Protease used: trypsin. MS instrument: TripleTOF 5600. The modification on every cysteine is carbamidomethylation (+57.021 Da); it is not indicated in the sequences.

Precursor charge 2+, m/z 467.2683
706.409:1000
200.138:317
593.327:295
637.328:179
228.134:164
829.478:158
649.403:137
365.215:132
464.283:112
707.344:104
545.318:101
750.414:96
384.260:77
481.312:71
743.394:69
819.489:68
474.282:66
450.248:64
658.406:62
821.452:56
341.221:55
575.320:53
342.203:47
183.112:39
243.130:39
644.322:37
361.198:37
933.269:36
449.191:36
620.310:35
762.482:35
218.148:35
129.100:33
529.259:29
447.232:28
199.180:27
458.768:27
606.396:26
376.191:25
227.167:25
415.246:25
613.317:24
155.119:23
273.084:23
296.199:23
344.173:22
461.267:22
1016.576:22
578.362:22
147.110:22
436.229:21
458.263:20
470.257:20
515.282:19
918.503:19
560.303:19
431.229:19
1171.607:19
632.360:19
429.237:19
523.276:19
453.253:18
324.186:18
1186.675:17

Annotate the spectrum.
y6 at 706.41; a2 at 200.14; y5 at 593.33; b2 at 228.13; y3 at 365.22; y4 at 464.28; y7 at 819.49; b3 at 341.22; y5-H2O at 575.32; internal IEV at 342.20; internal IE at 243.13; y2 at 218.15; y1 at 147.11; parent-H2O++ at 458.26; b4 at 470.26; b3-NH3 at 324.19

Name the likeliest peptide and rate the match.
* NLIEVFAK (high, 99%)

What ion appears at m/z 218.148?
Peak at m/z 218.148, assigned y2: the last 2 residues (AK), charge 1+.

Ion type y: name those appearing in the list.
y1, y2, y3, y4, y5, y6 and y7.